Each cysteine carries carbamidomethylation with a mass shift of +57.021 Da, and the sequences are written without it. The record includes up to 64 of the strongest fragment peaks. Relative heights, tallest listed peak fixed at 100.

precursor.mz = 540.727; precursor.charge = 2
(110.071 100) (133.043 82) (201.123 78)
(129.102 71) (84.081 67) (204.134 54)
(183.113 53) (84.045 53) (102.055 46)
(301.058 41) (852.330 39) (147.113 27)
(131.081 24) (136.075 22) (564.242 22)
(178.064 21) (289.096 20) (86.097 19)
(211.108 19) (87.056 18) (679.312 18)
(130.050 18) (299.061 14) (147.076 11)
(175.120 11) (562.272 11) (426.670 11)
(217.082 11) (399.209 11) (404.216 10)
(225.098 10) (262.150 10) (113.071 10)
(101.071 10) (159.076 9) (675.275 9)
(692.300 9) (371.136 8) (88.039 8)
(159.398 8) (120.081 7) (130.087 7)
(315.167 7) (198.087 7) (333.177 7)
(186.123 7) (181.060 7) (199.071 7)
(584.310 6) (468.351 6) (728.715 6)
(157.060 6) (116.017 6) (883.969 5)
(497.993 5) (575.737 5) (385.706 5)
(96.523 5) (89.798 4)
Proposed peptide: EVCQCAEGK
Estimated probability: 0.99
Runners-up: none found
Monoisotopic mass: 1079.4376 Da; Intensity explained: 53%; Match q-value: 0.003; Neutral mass: 1079.439 Da; Termini: one end was not made by the enzyme; Order not shown by the fragments: E1-V2
Peak assignments: 84.05 is imm E-H2O; 84.08 is imm K-NH3; 101.07 is imm Q; 102.06 is a1; 129.10 is y1-H2O; 130.09 is y1-NH3; 133.04 is imm C(cam); 147.11 is y1; 186.12 is y2-H2O; 201.12 is a2; 204.13 is y2; 211.11 is b2-H2O; 315.17 is y3-H2O; 333.18 is y3; 371.14 is b3-H2O; 404.22 is y4; 426.67 is y7++; 564.24 is y5; 675.28 is y6-NH3; 692.30 is y6; 852.33 is y7

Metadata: Taxon: Homo sapiens. CSF 50 ul, RapigestSF denaturation, DTT reduction, IAM alkylation, overnight trypsin digestion, desalting; nanoLC (EASY-nLC 1000) Q Exactive Plus, 120 min gradient, DDA HCD. The sample: material: cerebrospinal fluid. Enzyme: trypsin. The software merged each recognised isotope cluster into one peak at charge 1.